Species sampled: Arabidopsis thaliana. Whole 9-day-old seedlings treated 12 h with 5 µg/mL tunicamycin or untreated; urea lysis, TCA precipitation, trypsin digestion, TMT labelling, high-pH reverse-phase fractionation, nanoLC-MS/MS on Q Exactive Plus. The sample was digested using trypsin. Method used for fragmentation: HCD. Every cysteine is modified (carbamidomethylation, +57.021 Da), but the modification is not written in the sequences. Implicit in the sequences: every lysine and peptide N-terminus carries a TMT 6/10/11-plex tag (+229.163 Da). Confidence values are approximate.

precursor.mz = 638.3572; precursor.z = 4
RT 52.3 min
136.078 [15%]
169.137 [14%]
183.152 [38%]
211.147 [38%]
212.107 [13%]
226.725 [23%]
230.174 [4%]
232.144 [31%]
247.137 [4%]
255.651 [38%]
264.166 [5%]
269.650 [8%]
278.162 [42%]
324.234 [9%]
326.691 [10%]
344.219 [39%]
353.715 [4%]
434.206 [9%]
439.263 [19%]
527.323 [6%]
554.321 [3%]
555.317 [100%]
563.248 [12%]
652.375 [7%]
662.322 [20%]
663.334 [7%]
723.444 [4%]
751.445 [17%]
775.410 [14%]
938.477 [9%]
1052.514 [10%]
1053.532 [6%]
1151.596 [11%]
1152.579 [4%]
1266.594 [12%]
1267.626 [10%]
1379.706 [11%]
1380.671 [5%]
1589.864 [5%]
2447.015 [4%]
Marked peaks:
y2 232.144
y4 434.206
y5 563.248
y6 662.322
y7 775.410
y8 938.477
y9 1052.514
y10 1151.596
y11 1266.594
y12 1379.706
y14 1589.864
b1 344.219
b3 555.317
b4 652.375
b5 751.445
a3 527.323
a5 723.444
internal-PI-CO 183.152
internal-PI 211.147
internal-PN 212.107
internal-IPL 324.234
internal-PLID 439.263
imm(Y) 136.078
whole tag 230.174
y6 iso1 663.334
y9 iso1 1053.532
Hits: {"NPNPVPIPLIDVNYLVESDGR": "99%"}
Modifications: only the fixed ones | Molecular formula: C112[13C]4H185N28[15N]O35 | Error: +11.9 ppm | Explained intensity: 73% | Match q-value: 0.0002 | Order not shown by the fragments: P2-N3, P6-I7, P8-L9, S18-D19, G20-R21